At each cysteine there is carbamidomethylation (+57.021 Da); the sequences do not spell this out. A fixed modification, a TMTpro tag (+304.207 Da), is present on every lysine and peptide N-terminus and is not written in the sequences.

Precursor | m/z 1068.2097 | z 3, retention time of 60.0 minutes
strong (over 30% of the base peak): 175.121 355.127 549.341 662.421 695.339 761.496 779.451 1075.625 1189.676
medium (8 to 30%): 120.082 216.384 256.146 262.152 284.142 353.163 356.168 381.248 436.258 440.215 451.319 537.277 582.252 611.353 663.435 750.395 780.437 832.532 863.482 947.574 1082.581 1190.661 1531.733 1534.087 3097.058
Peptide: MLIVADGANPWSISSCDAFLNVFQSR
Reliability: confident, 99%
Calculated monoisotopic mass: 3201.5912 Da
Precursor error: +5.0 ppm
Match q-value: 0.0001
From protein: Disco-interacting protein 2 homolog A (Dip2a, Q8BWT5)
Protein positions: 583-608
Species: Mus musculus
Observed mass: 3201.607 Da
Order taken from the database: G7-A8, P10-F19, N21-V22, F23-Q24
Fragment matches: 120.082 -> F immonium, 175.121 -> y1, 256.146 -> internal PW-CO, 262.152 -> y2, 284.142 -> internal PW, 436.258 -> b1, 537.277 -> y4, 549.341 -> b2, 662.421 -> b3, 750.395 -> y6, 761.496 -> b4, 832.532 -> b5, 863.482 -> y7, 947.574 -> b6, 1075.625 -> b8, 1189.676 -> b9

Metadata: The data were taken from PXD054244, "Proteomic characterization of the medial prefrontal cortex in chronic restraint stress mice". The origin of the sample is Mus musculus. Conditions of this sample: material: medial prefrontal cortex. The protease used was trypsin. What were the spectra measured on? Orbitrap Fusion Lumos.